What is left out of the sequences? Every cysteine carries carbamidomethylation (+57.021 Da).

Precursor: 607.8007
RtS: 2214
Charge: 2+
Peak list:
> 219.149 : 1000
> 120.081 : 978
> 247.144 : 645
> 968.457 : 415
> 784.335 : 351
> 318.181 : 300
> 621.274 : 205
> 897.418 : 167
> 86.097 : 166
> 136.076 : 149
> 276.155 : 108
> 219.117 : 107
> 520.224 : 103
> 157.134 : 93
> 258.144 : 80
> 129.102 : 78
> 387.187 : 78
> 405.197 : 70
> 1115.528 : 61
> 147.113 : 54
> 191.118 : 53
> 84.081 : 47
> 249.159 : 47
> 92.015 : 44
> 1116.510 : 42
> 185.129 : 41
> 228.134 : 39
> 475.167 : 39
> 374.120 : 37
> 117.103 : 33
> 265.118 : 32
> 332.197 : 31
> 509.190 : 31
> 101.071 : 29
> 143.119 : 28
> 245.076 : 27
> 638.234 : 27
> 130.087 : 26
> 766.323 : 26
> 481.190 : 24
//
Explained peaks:
y1 147.113
y2 276.155
y3 405.197
y4 520.224
y5 621.274
y6 784.335
y7 897.418
y8 968.457
y9 1115.528
b2 247.144
b3 318.181
y1-H2O 129.102
y1-NH3 130.087
y2-H2O 258.144
y3-H2O 387.187
y6-H2O 766.323
a2 219.149
AL-CO internal 157.134
AL internal 185.129
DE internal 245.076
YT internal 265.118
FAL internal 332.197
DEE internal 374.120
TDEE internal 475.167
YTDE internal 509.190
immonium K-NH3 84.081
immonium L/I 86.097
immonium F 120.081
immonium Y 136.076
Top candidate: VFALYTDEEK
Certainty: secure
Formula: C56H83N11O19; Error: +0.1 ppm; Cleavages seen: 9 of 9; Precursor neutral mass: 1213.587 Da

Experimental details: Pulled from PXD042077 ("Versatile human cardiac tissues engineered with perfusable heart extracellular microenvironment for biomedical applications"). Species: Sus scrofa domesticus. Decellularized porcine heart extracellular matrix (HEM) hydrogel, used as a scaffold for engineered human cardiac tissues, was profiled by bottom-up proteomics. The design tests reproducibility across production batches from one donor (A#1–A#3) and across different donor hearts (A, B, C). The proteins were cleaved with trypsin. Note that the data were acquired on Q Exactive HF with HCD fragmentation.